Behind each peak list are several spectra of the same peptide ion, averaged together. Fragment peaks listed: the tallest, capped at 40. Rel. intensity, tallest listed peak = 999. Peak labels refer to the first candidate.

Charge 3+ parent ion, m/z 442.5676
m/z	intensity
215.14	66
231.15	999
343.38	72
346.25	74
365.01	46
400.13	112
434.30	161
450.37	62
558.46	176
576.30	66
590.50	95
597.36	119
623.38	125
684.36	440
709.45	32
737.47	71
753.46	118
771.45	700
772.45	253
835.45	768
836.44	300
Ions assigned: y5 623.38, y7 835.45, y10^3 400.13, b3-NH3 346.25, b6-H2O^2 343.38, b10^2 or y10-H2O^2 590.50, y7 isotope 836.44
Match: KHPKPDDTM(+15.99)LK
P(correct): 0.90
Modified residues: oxidation on M9
Calculated mass: 1324.6809 Da
Backbone bonds with an ion: 3 of 10
Stretches of unproven order: H2-K4, P5-D6, D7-K11

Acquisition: Sample organism: Zea mays. Dissociation method: HCD. Expect fragment mass errors of up to 0.5 m/z.